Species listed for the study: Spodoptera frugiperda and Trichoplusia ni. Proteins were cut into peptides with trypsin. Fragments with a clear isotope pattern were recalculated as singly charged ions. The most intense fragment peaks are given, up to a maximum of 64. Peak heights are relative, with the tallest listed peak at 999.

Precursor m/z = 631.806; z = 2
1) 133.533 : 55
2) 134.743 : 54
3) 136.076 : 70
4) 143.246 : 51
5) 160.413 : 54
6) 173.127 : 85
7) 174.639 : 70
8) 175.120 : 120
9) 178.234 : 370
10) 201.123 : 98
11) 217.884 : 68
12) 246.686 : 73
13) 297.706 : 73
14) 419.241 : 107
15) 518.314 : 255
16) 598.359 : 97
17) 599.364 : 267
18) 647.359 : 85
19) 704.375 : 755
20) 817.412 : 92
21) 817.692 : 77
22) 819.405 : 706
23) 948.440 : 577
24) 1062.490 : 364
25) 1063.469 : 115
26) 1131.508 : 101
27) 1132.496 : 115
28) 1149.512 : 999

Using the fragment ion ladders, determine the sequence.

The precursor sits at m/z 631.806 with charge 2+, so the neutral mass is 1261.597 Da.

y ions in order from the C-terminus, measured from water plus a proton (19.018):
y1 175.120: +156.102 = R
y3 419.241: +244.121 = a gap (could be F + P, or L/I + M, in either order)
y4 518.314: +99.073 = V
y5 647.359: +129.045 = E
y6 704.375: +57.016 = G
y7 819.405: +115.030 = D
y8 948.440: +129.035 = E
y9 1062.490: +114.050 = N
y10 1149.512: +87.022 = S
Delta (MH+ - last y): 113.09 = L/I

Partial sequence: LSNEDGEV<244.121>R. Leu and Ile weigh the same, so both are written L.

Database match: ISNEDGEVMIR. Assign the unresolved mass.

244.121: MI, 244.125 by calculation
Peptide mass: 1261.597 Da (calculated).

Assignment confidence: very strong
Peak annotations: 173.127 [a2], 175.120 [y1], 201.123 [b2], 419.241 [y3], 518.314 [y4], 647.359 [y5], 704.375 [y6], 819.405 [y7], 948.440 [y8], 1062.490 [y9], 1131.508 [y10-H2O], 1132.496 [y10-NH3], 1149.512 [y10]